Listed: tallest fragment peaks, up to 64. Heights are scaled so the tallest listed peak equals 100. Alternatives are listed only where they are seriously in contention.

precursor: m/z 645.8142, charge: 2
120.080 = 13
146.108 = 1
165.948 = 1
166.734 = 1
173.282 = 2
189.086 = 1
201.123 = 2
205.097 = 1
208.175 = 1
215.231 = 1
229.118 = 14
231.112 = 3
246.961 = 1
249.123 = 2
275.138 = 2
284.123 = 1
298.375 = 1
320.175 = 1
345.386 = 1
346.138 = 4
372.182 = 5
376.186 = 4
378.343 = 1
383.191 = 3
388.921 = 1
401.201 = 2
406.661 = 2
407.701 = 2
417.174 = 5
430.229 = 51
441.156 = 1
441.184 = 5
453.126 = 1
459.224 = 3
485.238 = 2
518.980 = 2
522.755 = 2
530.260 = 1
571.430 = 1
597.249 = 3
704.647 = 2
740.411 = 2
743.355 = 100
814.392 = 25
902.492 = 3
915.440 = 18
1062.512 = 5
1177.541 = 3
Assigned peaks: 120.08 imm(F), 201.12 a2, 229.12 b2, 231.11 internal FT-H2O, 249.12 internal FT, 284.12 internal EPG, 372.18 y7++, 376.19 b3, 407.70 y8++, 430.23 y4, 459.22 b4-H2O, 522.76 y10-H2O++, 530.26 b5-H2O, 597.25 internal PSEPGE, 743.36 y7, 814.39 y8, 915.44 y9, 1062.51 y10, 1177.54 y11
Rank 1: LDFTAPSEPGEK (confidence 0.99)
Monoisotopic mass: 1289.6139 Da
Mass error: -0.1 ppm
Backbone bonds with an ion: 6 of 11

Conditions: Taxon: Arabidopsis thaliana. The proteins were cleaved with trypsin. Spectra from Q Exactive. Peaks come from MaxQuant's processed lists, in which most multiply charged fragments are given as 1+.